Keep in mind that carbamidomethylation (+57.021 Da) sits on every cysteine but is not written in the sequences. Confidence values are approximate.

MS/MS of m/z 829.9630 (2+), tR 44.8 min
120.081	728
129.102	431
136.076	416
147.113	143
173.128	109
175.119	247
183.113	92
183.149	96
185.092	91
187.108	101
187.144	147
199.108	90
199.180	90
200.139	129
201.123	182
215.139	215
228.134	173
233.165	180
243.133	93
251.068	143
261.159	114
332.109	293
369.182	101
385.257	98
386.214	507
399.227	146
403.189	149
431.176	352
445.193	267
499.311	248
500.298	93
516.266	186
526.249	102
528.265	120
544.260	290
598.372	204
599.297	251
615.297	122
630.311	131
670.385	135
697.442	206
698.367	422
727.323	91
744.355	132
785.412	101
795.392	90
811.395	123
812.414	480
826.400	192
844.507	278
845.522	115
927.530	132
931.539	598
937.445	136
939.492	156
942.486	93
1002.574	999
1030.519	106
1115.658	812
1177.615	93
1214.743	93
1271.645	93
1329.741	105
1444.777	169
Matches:
1. ITDDVIASFVVLPNR, near certain, 99%
Modifications: none; Formula: C75H123N19O23; Theoretical neutral mass: 1657.9039 Da; Error: +4.5 ppm; Explained intensity: 52%; Cleavages seen: 11 of 14; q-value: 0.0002; Measured neutral mass: 1657.911 Da; Order not fixed by the main ion series: I1-T2, V11-L12, P13-N14
Fragment annotation: y1 175.119, y3 386.214, y5 598.372, y6 697.442, y7 844.507, y8 931.539, y9 1002.574, y10 1115.658, y11 1214.743, y12 1329.741, y13 1444.777, b2 215.139, b4 445.193, b5 544.260, y3-NH3 369.182, b5-H2O 526.249, a2 187.144, a5 516.266, TDD internal 332.109, DVIA internal 399.227, TDDV internal 431.176, imm. F 120.081

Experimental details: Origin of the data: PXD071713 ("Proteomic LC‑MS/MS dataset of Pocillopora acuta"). Organism of origin: Pocillopora acuta. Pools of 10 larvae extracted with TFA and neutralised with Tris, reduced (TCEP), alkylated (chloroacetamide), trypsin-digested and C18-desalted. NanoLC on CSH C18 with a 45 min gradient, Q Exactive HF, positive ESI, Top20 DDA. Sample details: material: whole larvae (pool of 10); time: planula larva. Cleaved with trypsin. The measurements used Q Exactive HF as the mass spectrometer and HCD for fragmentation.